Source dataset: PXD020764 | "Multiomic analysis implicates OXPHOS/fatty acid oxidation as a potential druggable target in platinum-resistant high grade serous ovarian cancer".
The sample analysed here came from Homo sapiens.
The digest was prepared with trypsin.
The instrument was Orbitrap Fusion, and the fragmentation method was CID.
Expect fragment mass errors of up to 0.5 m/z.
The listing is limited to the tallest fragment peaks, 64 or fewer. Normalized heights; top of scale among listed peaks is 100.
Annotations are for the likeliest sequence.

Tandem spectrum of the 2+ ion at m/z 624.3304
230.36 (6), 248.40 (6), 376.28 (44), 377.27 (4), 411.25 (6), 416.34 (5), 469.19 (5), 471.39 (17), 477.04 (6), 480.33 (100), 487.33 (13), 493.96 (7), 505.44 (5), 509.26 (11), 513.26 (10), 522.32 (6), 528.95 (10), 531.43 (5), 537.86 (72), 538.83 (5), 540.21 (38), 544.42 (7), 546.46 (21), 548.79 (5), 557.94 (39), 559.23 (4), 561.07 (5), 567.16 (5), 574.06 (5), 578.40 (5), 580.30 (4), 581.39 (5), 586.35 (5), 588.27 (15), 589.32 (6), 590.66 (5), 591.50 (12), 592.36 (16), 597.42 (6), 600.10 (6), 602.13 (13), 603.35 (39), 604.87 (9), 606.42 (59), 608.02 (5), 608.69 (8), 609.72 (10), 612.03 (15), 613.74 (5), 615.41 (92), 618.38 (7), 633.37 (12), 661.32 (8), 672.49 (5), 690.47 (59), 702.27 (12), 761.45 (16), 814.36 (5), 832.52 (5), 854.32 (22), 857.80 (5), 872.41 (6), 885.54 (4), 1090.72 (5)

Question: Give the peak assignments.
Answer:
376.28  y_1 +K(+229.16)
546.46  y_2 +K(+42.01)
633.37  y_3 +S
690.47  y_4 +G
761.45  y_5 +A
480.33  y_7²⁺ +PT
537.86  y_8²⁺ +D
487.33  b_4
702.27  b_7 +AGS
872.41  b_8 +K(+42.01)
672.49  y_4-H2O
471.39  y_7-H2O²⁺
528.95  y_8-H2O²⁺
469.19  b_4-H2O
540.21  b_5-H2O
854.32  b_8-H2O
615.41  precursor-H2O²⁺
377.27  y_1 M+1

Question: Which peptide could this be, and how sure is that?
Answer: (+42.01)-MDPTAGSK(+42.01)K(+229.16)
Confidence in the match: secure, 99%

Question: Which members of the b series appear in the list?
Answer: b4, b7 and b8.

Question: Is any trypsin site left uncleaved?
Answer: Zero missed sites.

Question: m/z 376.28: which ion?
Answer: Ion: y_1. m/z: 376.28. Corresponds to the last residue (K), charge 1+.

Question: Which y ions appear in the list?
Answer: y1, y2, y3, y4, y5, y7 and y8.